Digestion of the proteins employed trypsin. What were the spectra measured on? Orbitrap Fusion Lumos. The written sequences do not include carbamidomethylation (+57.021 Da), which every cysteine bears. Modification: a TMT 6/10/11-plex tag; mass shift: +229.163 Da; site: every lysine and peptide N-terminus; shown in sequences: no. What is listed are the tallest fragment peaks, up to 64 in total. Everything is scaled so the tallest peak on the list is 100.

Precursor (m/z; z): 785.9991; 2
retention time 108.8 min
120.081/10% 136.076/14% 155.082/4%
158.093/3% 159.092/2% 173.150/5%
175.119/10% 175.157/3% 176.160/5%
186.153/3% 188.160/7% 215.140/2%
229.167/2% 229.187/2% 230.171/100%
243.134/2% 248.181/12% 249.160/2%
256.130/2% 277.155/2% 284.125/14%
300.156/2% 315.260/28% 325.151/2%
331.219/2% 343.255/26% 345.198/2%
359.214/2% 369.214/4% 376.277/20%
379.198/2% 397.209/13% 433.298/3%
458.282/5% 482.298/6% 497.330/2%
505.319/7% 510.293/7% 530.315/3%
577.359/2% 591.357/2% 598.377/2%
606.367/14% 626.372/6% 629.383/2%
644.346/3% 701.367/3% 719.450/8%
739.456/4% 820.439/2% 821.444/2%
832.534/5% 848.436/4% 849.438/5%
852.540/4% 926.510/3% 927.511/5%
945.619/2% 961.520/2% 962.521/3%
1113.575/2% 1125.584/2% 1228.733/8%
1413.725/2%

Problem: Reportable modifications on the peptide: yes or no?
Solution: Negative.

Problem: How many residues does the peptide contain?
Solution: Length: 10 residues.

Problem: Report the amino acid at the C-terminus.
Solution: K, lysine.

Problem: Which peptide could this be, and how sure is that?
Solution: LPGELLITEK - confident

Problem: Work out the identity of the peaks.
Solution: 230.171 = cleaved tag, 315.260 = a1, 343.255 = b1, 376.277 = y1, 284.125 = int. PGE, 606.367 = y3, 397.209 = int. PGEL, 719.450 = y4, 1228.733 = y9, 505.319 = y2, 510.293 = int. PGELL, 626.372 = b4, 832.534 = y5, 739.456 = b5, 852.540 = b6, 945.619 = y6, 300.156 = int. GEL, 598.377 = a4, 497.330 = b3
Probably mixed in: LDADGFLYITGR, charge 2, m/z 785.43; its peaks: 175.119 = y1, 458.282 = b2, 644.346 = b4, 701.367 = b5, 848.436 = b6, 926.510 = y8, 961.520 = b7